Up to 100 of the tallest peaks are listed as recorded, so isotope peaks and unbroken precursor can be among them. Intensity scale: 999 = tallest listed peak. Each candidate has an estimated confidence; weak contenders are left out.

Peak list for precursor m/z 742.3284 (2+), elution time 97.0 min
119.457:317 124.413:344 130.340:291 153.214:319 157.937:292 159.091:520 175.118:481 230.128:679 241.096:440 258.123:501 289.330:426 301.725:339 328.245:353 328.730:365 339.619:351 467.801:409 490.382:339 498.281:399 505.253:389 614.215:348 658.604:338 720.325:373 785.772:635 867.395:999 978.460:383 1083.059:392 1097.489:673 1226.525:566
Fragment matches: 159.09: immonium W; 175.12: y1; 230.13: a2; 258.12: b2; 720.33: y5; 867.40: y6; 1097.49: y8; 1226.53: y9
Candidate: WAETEFEETWR [0.99]
Mods: none; Calculated monoisotopic mass: 1482.6416 Da; Matched intensity: 39%; Backbone bonds with an ion: 5 of 10; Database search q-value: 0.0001; Protein match: Calpain-2 catalytic subunit (LOC115597147, A0A671YMV5); Precursor neutral mass: 1482.642 Da; Residues the ladder does not order: W1-A2, T4-E5, E7-W10

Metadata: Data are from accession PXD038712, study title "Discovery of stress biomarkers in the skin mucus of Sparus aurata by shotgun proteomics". Source organism: Sparus aurata. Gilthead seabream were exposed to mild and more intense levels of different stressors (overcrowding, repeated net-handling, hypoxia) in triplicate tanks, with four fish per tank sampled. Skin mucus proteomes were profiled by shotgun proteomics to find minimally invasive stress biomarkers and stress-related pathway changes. Sample conditions: material: skin mucus; treatment: hypoxia. The enzyme used for digestion was trypsin. Acquired on Q Exactive.